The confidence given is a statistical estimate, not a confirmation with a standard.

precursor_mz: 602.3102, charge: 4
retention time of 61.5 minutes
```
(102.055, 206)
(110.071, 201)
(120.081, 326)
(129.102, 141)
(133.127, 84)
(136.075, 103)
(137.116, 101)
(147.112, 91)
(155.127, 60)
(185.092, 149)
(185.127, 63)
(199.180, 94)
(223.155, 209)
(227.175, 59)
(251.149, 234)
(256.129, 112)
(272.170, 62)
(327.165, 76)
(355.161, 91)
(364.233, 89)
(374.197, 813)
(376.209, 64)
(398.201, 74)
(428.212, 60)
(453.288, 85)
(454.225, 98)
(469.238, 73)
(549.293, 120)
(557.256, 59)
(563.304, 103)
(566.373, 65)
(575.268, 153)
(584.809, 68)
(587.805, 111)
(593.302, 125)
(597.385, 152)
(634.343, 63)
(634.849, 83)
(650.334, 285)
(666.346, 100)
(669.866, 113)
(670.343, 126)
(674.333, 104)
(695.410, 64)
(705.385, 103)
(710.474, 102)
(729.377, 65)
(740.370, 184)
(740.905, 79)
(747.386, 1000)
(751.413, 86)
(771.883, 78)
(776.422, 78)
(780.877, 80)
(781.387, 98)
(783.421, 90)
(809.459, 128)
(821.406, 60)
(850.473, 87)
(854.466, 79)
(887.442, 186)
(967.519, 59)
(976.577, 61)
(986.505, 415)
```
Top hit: HIIDNFFVKDTTEVPSSTVEK
P(correct): 0.99
Formula: C108H168N26O36; Protein match: Transcription intermediary factor 1-alpha (TRIM24, O15164); Residues: 138-158; Neutral mass: 2405.212 Da
Interpreted peaks:
mz,ion
102.055,imm E
110.071,imm H
120.081,imm F
129.102,y1-H2O+
147.112,y1+
185.092,internal PS
199.180,internal II-CO
223.155,a2+
227.175,internal II
251.149,b2+
364.233,b3+
374.197,y7++
549.293,b9-NH3++
563.304,y5+
593.302,b5+
650.334,y6+
729.377,y7-H2O+
740.370,b6+
747.386,y7+
771.883,b13-H2O++
887.442,b7+
986.505,b8+

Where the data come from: This one is from Homo sapiens. Sample details: extract: whole proteome; method: triplex SILAC (light/medium/heavy), basic reversed-phase fractionation, Q Exactive; silac mix: light lenalidomide 1 uM, medium lenalidomide 10 uM, heavy DMSO; fraction: 11. Cleavage enzyme: trypsin. Fragmentation type: HCD.